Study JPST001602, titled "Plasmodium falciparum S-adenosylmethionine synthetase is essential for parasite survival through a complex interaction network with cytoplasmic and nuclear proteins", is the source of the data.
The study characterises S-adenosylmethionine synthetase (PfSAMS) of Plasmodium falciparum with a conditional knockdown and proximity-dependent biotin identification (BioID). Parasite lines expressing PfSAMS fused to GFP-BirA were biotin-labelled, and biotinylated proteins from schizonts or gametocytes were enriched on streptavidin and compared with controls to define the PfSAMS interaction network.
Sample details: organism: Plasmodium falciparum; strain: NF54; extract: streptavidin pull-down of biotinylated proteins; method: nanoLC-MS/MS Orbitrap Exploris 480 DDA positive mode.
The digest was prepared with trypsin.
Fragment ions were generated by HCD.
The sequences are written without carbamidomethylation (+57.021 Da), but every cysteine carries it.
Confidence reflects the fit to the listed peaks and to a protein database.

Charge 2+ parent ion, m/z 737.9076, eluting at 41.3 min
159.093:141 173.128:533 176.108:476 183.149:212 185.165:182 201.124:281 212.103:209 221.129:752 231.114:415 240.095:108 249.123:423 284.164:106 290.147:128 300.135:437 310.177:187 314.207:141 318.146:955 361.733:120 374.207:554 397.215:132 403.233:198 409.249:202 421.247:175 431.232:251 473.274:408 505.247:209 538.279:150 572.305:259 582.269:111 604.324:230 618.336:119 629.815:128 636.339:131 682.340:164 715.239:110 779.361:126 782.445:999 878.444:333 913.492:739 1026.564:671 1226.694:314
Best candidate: FTSIIMPLYVYK, probability 0.99
Modified residues: none
Chemical formula: C73H111N13O17S
Calculated mass: 1473.7942 Da
Matched intensity: 67%
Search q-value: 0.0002
Order taken from the database: F1-T2, S3-I4, P7-L8, Y11-K12
Annotation: 782.445 y6; 318.146 b3-18; 221.129 a2; 913.492 y7; 1026.564 y8; 374.207 PLY internal; 173.128 SI-28 internal; 249.123 b2; 231.114 b2-18; 473.274 PLYV internal; 1226.694 y10; 201.124 SI internal; 572.305 y4; 431.232 b4-18; 505.247 MPLY internal; 409.249 y3; 310.177 y2; 314.207 SII internal; 636.339 PLYVY internal